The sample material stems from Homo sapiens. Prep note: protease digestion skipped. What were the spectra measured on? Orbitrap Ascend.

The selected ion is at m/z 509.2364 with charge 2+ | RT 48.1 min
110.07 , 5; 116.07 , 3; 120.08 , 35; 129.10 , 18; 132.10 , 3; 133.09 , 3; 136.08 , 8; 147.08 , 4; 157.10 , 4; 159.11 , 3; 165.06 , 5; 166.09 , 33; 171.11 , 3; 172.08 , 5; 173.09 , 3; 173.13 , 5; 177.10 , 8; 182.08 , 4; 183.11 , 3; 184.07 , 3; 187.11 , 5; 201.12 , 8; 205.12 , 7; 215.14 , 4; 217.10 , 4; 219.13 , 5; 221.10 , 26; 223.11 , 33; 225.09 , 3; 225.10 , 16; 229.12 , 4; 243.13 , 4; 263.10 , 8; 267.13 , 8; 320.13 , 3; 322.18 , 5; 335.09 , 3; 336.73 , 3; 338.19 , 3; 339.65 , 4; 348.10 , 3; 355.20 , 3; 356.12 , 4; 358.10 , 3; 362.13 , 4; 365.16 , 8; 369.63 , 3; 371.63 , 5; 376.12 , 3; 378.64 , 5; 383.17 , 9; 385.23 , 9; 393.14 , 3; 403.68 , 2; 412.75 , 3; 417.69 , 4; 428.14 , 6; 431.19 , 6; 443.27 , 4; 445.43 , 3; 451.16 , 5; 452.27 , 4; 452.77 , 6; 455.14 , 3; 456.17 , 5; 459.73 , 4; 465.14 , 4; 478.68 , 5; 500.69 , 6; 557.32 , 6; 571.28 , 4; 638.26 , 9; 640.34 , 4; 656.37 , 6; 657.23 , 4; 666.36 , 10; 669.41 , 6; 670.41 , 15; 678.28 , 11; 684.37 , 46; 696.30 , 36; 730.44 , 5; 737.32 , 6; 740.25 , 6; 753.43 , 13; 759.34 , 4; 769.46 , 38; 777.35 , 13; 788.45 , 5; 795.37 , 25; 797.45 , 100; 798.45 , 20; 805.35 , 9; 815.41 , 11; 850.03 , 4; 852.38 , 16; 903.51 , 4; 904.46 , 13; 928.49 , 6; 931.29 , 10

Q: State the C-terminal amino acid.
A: F, that is, phenylalanine.

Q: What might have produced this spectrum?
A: SHSAPSEVGF (confidence 0.99)

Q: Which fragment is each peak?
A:
ion	m/z
imm(H)	110.07
imm(F)	120.08
y1	166.09
y2	223.11
b2	225.10
y3	322.18
b7-18^2	339.65
b4-18	365.16
b4	383.17
b9-18^2	417.69
b7-18	678.28
b7	696.30
b8-18	777.35
b8	795.37
b9	852.38

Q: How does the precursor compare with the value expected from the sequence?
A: The theoretical m/z is 509.2354, which gives an error of +1.9 ppm.

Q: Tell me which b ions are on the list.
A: b2, b4, b7, b8 and b9.

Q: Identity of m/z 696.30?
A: The ion observed at m/z 696.30 is b7. It represents the first 7 residues (SHSAPSE), charge 1+.